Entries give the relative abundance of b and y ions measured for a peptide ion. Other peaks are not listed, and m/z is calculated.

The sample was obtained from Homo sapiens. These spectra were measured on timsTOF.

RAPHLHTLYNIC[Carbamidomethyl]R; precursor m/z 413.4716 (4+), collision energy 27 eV
[335.150, 9](y2) [356.704, 66](b6²⁺) [448.234, 46](y3) [462.257, 40](b4) [470.239, 47](y7²⁺)
[562.277, 35](y4) [575.341, 100](b5) [725.340, 35](y5)

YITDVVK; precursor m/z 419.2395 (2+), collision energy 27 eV
[246.181, 20](y2) [345.250, 50](y3) [460.277, 46](y4) [493.229, 44](b4) [561.324, 74](y5)
[674.408, 100](y6)

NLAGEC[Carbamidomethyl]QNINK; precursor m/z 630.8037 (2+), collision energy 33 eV
[261.156, 56](y2) [299.171, 49](b3) [356.193, 100](b4) [374.240, 42](y3) [776.372, 57](y6)
[962.436, 65](y8) [1000.452, 26](b9) [1033.473, 43](y9)

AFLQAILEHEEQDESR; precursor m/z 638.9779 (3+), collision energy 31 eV
[515.215, 92](y8²⁺) [634.279, 56](y5) [692.821, 25](y11²⁺) [728.339, 91](y12²⁺) [792.368, 51](y13²⁺)
[848.910, 67](y14²⁺) [892.364, 100](y7) [1029.423, 52](y8)

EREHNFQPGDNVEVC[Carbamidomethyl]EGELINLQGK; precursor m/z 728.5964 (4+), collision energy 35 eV
[332.193, 31](y3) [445.277, 40](y4) [559.320, 35](y5) [605.765, 39](b10²⁺) [630.816, 37](y11²⁺)
[662.787, 65](b11²⁺) [666.295, 45](b5) [672.404, 47](y6) [680.350, 35](y12²⁺) [712.321, 100](b12²⁺)
[776.842, 63](b13²⁺) [785.488, 7](y7) [813.364, 17](b6) [826.377, 93](b14²⁺) [914.531, 23](y8)
[941.422, 52](b7) [971.552, 42](y9) [999.424, 42](b17²⁺) [1063.945, 18](b18²⁺)

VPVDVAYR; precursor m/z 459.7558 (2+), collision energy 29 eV
[338.182, 16](y2) [409.219, 19](y3) [411.224, 8](b4) [508.288, 26](y4) [510.292, 12](b5)
[581.329, 11](b6) [623.315, 100](y5) [722.383, 78](y6) [819.436, 43](y7)

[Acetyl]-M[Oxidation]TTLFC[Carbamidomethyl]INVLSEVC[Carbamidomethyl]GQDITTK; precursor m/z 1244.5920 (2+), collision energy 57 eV
[349.208, 84](y3) [462.292, 78](y4) [577.319, 64](y5) [705.378, 100](y6) [762.399, 84](y7)
[922.430, 69](y8) [1150.541, 70](y10) [1237.573, 45](y11) [1350.657, 80](y12) [1449.725, 30](y13)
[1563.768, 24](y14)

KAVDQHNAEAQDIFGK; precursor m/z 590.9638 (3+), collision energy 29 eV
[299.208, 73](b3) [351.203, 48](y3) [397.201, 99](b7²⁺) [432.720, 61](b8²⁺) [464.287, 20](y4)
[532.760, 48](b10²⁺) [579.314, 100](y5) [654.302, 20](b12²⁺) [679.328, 60](y12²⁺) [679.352, 66](b6)
[778.409, 52](y7) [786.376, 58](y14²⁺) [821.895, 47](y15²⁺) [907.452, 92](y8) [978.489, 24](y9)
[1092.532, 36](y10)

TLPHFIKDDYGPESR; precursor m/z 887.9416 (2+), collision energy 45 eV
[262.151, 100](y2) [449.251, 33](b4) [488.246, 28](y4) [545.268, 60](y5) [596.319, 98](b5)
[708.331, 9](y6) [709.403, 24](b6) [823.358, 52](y7) [837.498, 78](b7) [938.385, 53](y8)
[1066.480, 60](y9) [1067.552, 24](b9) [1179.564, 41](y10) [1230.615, 50](b10) [1326.632, 9](y11)
[1560.744, 42](y13)

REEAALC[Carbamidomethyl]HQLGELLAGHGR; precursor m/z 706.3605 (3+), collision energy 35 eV
[415.194, 60](b3) [426.221, 100](y4) [497.258, 74](y5) [548.254, 57](b9²⁺) [604.796, 74](b10²⁺)
[610.342, 39](y6) [670.352, 77](b6) [697.828, 63](b12²⁺) [754.370, 42](b13²⁺) [810.912, 70](b14²⁺)
[830.383, 23](b7) [909.490, 41](y9) [967.441, 41](b8)

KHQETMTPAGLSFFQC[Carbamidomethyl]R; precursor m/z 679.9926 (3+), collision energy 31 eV
[335.150, 37](y2) [463.208, 46](y3) [477.229, 60](b8²⁺) [507.745, 82](y8²⁺) [512.748, 100](b9²⁺)
[523.262, 50](b4) [541.258, 47](b10²⁺) [543.263, 40](y9²⁺) [591.790, 70](y10²⁺) [597.800, 66](b11²⁺)
[610.277, 48](y4) [641.316, 71](b12²⁺) [642.314, 66](y11²⁺) [714.851, 66](b13²⁺) [755.350, 59](b6)
[757.345, 91](y5) [758.358, 45](y13²⁺) [844.377, 92](y6) [852.414, 27](b15²⁺) [856.398, 69](b7)
[957.461, 53](y7) [1014.483, 23](y8) [1024.488, 17](b9) [1081.510, 51](b10) [1085.520, 25](y9)
[1182.572, 39](y10) [1194.594, 43](b11)

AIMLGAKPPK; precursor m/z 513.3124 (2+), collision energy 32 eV
[244.166, 21](y2) [341.218, 69](y3) [540.350, 100](y5) [597.372, 34](y6) [710.456, 100](y7)
[841.496, 88](y8)

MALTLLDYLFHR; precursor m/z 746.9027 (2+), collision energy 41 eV
[312.178, 100](y2) [316.169, 54](b3) [417.217, 55](b4) [459.246, 55](y3) [530.301, 84](b5)
[572.330, 68](y4) [643.385, 63](b6) [735.394, 52](y5) [850.421, 74](y6) [921.475, 75](b8)
[963.505, 21](y7) [1076.589, 71](y8) [1177.636, 41](y9)

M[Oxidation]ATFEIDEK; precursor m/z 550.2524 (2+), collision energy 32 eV
[276.155, 100](y2) [320.127, 34](b3) [467.196, 38](b4) [504.266, 52](y4) [633.309, 57](y5)
[780.377, 23](y6) [881.425, 78](y7) [952.462, 35](y8)